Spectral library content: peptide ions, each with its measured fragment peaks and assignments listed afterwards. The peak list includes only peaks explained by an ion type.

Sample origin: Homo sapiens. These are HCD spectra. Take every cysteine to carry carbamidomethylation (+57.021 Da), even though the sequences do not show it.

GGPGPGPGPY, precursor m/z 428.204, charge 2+
115.0506 = 8 "b2"
127.0868 = 10 "internal GP-CO"
136.0759 = 21 "immonium Y"
155.0816 = 30 "internal GP"
182.0813 = 8 "y1"
184.1082 = 4 "a3"
194.0926 = 4 "b3-H2O"
212.1031 = 23 "b3"
241.1295 = 18 "a4"
252.1343 = 4 "internal PGP"
269.1244 = 45 "b4"
279.1339 = 100 "y2"
309.1554 = 24 "internal GPGP"
336.1552 = 19 "y3"
338.1822 = 5 "a5"
348.1669 = 4 "b5-H2O"
366.1772 = 33 "b5"
405.1878 = 22 "b6-H2O"
406.2083 = 7 "internal PGPGP"
423.1986 = 23 "b6"
433.2081 = 48 "y4"
463.2295 = 40 "internal PGPGPG"
490.2295 = 37 "y5"
502.2410 = 7 "b7-H2O"
520.2520 = 9 "b7"
549.2790 = 3 "a8"
559.2625 = 83 "b8-H2O"
577.2731 = 68 "b8"
587.2826 = 61 "y6"
644.3043 = 35 "y7"
656.3149 = 8 "b9-H2O"
674.3267 = 4 "b9"
741.3564 = 16 "y8"
Confidence: 99%

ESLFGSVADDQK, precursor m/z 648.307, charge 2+
120.0806 = 54 "immonium F"
129.1020 = 26 "y1-H2O"
130.0861 = 10 "y1-NH3"
147.1124 = 18 "y1"
169.0965 = 8 "internal SV-H2O"
173.1277 = 11 "internal SL-CO"
183.1121 = 4 "internal SL-H2O"
187.1072 = 4 "internal SV"
189.0866 = 4 "a2"
199.0708 = 20 "b2-H2O"
201.1227 = 17 "internal SL"
217.0810 = 15 "b2"
233.1637 = 11 "internal LF-CO"
244.1286 = 8 "internal GSV"
257.1591 = 3 "y2-H2O"
258.1444 = 11 "y2-NH3"
261.1585 = 4 "internal LF"
275.1707 = 18 "y2"
312.1530 = 33 "b3-H2O"
315.1667 = 3 "internal GSVA"
330.1646 = 9 "b3"
390.1974 = 11 "y3"
459.2206 = 9 "b4-H2O"
505.2243 = 13 "y4"
576.2614 = 36 "y5"
675.3258 = 22 "y6"
762.3581 = 25 "y7"
819.3800 = 100 "y8"
966.4487 = 60 "y9"
Confidence: 99%

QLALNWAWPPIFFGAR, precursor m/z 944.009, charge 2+
101.0716 = 10 "a1"
120.0811 = 26 "immonium F"
129.0664 = 3 "internal GA"
157.1337 = 6 "internal LA-CO"
158.0925 = 3 "y1-NH3"
159.0916 = 14 "immonium W"
175.1192 = 12 "y1"
183.1487 = 5 "internal PI-CO"
185.1287 = 8 "internal LA"
200.1402 = 4 "internal LN-CO"
211.1450 = 3 "internal PI"
214.1551 = 14 "a2"
224.1398 = 8 "b2-H2O"
225.1238 = 6 "b2-NH3"
228.1345 = 11 "internal LN"
242.1497 = 25 "b2"
258.1238 = 3 "internal WA"
273.1345 = 3 "internal NW-CO"
295.1756 = 10 "b3-H2O"
296.1589 = 9 "b3-NH3"
299.1715 = 6 "internal ALN"
301.1296 = 8 "internal NW"
303.1790 = 5 "y3"
308.1982 = 6 "internal PPI"
313.1874 = 25 "b3"
372.1653 = 6 "internal NWA"
408.2600 = 4 "b4-H2O"
409.2441 = 5 "b4-NH3"
414.2124 = 3 "internal LNW"
450.2484 = 6 "y4"
455.2654 = 7 "internal PPIF"
522.3055 = 6 "b5-H2O"
523.2926 = 7 "b5-NH3"
580.2941 = 3 "y5-NH3"
597.3124 = 5 "y5"
602.3316 = 4 "internal PPIFF"
708.3801 = 4 "b6-H2O"
709.3665 = 12 "b6-NH3"
780.4078 = 4 "b7-NH3"
807.4507 = 9 "y7"
887.4791 = 17 "y8-NH3"
904.5034 = 100 "y8"
1073.5493 = 3 "y9-NH3"
1074.5590 = 3 "y9-NH3 iso1"
1090.5829 = 28 "y9"
1161.6223 = 26 "y10"
1347.7020 = 7 "y11"
1348.6990 = 9 "y11 iso1"
1461.7537 = 7 "y12"
Confidence: 99%

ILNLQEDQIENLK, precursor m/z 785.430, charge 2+
129.1026 = 7 "y1-H2O"
130.0867 = 4 "y1-NH3"
147.1131 = 17 "y1"
199.1814 = 98 "a2"
200.1403 = 43 "internal LN-CO"
227.1765 = 55 "b2"
228.1353 = 41 "internal LN"
242.1503 = 6 "internal LQ"
244.0940 = 16 "internal DQ"
258.1111 = 4 "internal QE"
260.1978 = 13 "y2"
313.2263 = 4 "a3"
341.2201 = 100 "b3"
355.1252 = 3 "internal QED-H2O"
356.1925 = 16 "internal NLQ"
357.1758 = 7 "internal DQI"
357.2160 = 5 "y3-NH3"
371.1927 = 3 "internal LQE"
373.1349 = 6 "internal QED"
374.2411 = 28 "y3"
426.3066 = 7 "a4"
454.3066 = 5 "b4"
469.2791 = 4 "internal LNLQ"
485.2728 = 14 "y4-H2O"
486.2608 = 4 "y4-NH3"
503.2857 = 50 "y4"
565.3408 = 5 "b5-NH3"
616.3687 = 23 "y5"
726.4155 = 4 "y6-H2O"
727.3970 = 17 "y6-NH3"
744.4307 = 21 "y6"
842.4203 = 4 "y7-NH3"
859.4566 = 36 "y7"
937.4636 = 4 "b8-NH3"
988.5004 = 66 "y8"
1098.5498 = 12 "y9-H2O"
1099.5310 = 48 "y9-NH3"
1116.5543 = 39 "y9"
1229.6300 = 22 "y10"
1343.6998 = 19 "y11"
Confidence: 99%